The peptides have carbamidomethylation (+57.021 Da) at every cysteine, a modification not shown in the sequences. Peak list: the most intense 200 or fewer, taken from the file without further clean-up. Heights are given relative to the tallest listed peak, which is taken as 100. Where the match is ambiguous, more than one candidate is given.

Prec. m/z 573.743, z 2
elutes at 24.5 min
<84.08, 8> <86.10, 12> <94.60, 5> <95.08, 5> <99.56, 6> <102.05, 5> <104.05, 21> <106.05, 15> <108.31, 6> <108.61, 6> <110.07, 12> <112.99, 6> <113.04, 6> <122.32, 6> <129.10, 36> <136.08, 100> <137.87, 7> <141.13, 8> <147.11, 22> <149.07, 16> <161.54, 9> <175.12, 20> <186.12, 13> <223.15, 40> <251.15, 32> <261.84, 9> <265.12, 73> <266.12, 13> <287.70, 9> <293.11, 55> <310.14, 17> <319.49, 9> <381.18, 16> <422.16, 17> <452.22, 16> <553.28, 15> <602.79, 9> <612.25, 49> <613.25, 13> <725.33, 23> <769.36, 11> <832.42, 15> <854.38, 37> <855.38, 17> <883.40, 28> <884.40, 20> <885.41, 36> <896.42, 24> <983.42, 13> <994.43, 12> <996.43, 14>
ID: YEEICAAM(+31.99)K (good)
Mods: dioxidation on M8 | Formula: C47H75N11O18S2 | Theoretical neutral mass: 1145.4733 Da | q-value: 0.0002 | Protein match: Glyceraldehyde-3-phosphate dehydrogenase (gap, A0A0S3UIF6) | Protein positions: 258-266 | Protein's organism: Prevotella intermedia
Assignments: K-NH3 immonium at 84.08 | L/I immonium at 86.10 | E immonium at 102.05 | M immonium at 104.05 | y1-H2O at 129.10 | Y immonium at 136.08 | y1 at 147.11 | a2 at 265.12 | a2 iso1 at 266.12 | b2 at 293.11 | y2 at 310.14 | y3 at 381.18 | b3 at 422.16 | y4 at 452.22 | y5 at 612.25 | y5 iso1 at 613.25 | y6 at 725.33 | y7 at 854.38 | y7 iso1 at 855.38 | y8 at 983.42

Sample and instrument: Organism: Prevotella intermedia ATCC 25611 = DSM 20706. Digestion was done with trypsin. Instrument = Orbitrap Fusion Lumos.